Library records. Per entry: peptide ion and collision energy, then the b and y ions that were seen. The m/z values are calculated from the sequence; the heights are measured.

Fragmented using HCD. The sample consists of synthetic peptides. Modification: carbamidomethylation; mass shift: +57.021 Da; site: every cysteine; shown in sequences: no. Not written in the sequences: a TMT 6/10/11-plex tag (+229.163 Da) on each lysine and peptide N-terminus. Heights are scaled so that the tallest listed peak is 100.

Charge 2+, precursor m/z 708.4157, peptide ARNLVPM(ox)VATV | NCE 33
118.086		2 = y1
219.134		29 = y2
290.171		5 = y3
389.239		1 = y4
392.256		16 = b5^2
440.782		10 = b6^2
457.308		2 = b2
514.300		62 = b7^2
563.834		64 = b8^2
571.351		2 = b3
599.352		100 = b9^2
633.328		25 = y6
649.876		51 = b10^2
684.435		8 = b4
732.396		1 = y7
783.504		68 = b5
1027.592		6 = b7
1126.660		4 = b8
1197.698		7 = b9

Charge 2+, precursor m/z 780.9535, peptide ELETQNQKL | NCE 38
359.213		95 = b1
472.297		40 = b2
489.360		83 = y2
601.339		73 = b3
617.418		55 = y3
702.387		54 = b4
715.406		100 = b8^2
731.461		78 = y4
830.446		55 = b5
859.520		17 = y5
944.489		47 = b6
960.568		37 = y6
1072.547		54 = b7
1202.694		20 = y8

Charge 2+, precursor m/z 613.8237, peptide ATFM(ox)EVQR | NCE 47
175.119		100 = y1
266.148		1 = y4^2
301.207		50 = b1
303.178		13 = y2
402.246		78 = y3
531.289		14 = y4
549.323		47 = b3
696.359		3 = b4
825.392		3 = y6

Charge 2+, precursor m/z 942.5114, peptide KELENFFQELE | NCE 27
148.060		3 = y1
261.145		4 = y2
390.187		2 = y3
518.246		5 = y4
536.824		5 = b5^2
587.428		2 = b1
610.358		12 = b6^2
665.314		2 = y5
683.892		18 = b7^2
716.471		2 = b2
747.922		38 = b8^2
812.443		100 = b9^2
829.555		2 = b3
868.985		45 = b10^2
958.597		4 = b4
1072.640		3 = b5
1219.709		4 = b6
1366.777		5 = b7
1494.836		1 = b8

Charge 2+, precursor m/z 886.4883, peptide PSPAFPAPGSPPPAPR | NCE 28
175.119		4 = y1
272.172		13 = y2
414.255		100 = b2
537.314		9 = y5
582.345		35 = b4
634.367		46 = y6
729.413		97 = b5
778.421		6 = y8
875.473		32 = y9
897.503		38 = b7
946.510		7 = y10
1043.563		100 = y11
1138.609		38 = b10
1190.632		16 = y12
1261.669		6 = y13
1358.722		45 = y14
1445.754		7 = y15
1500.805		6 = b14

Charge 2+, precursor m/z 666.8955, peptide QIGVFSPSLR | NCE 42
175.119		84 = y1
280.164		11 = y5^2
288.203		11 = y2
358.229		100 = b1
375.235		3 = y3
471.313		27 = b2
472.288		25 = y4
528.334		64 = b3
559.320		13 = y5
627.403		73 = b4
706.388		14 = y6
774.471		37 = b5
805.457		6 = y7
861.503		25 = b6
862.478		43 = y8
958.556		4 = b7
975.562		30 = y9
1045.588		5 = b8

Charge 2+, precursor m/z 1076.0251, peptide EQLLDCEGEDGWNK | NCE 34
359.213		38 = b1
376.276		31 = y1
487.271		47 = b2
490.319		29 = y2
600.355		47 = b3
676.398		9 = y3
713.440		36 = b4
733.419		100 = y4
828.466		77 = b5
848.446		16 = y5
977.489		3 = y6
988.497		11 = b6
1034.510		26 = y7
1117.540		18 = b7
1163.553		6 = y8
1174.561		4 = b8
1303.604		9 = b9
1323.584		34 = y9
1418.631		36 = b10
1438.611		19 = y10
1551.695		10 = y11
1661.731		3 = b12
1664.779		4 = y12
1775.774		4 = b13

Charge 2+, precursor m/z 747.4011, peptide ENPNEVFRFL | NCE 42
132.102		4 = y1
279.170		18 = y2
359.213		80 = b1
435.271		12 = y3
473.256		100 = b2
570.308		9 = b3
582.340		16 = y4
608.320		22 = b8^2
681.408		27 = y5
681.854		3 = b9^2
684.351		39 = b4
810.451		8 = y6
813.394		95 = b5
912.462		36 = b6
924.494		8 = y7
1021.547		43 = y8
1059.531		11 = b7
1135.589		32 = y9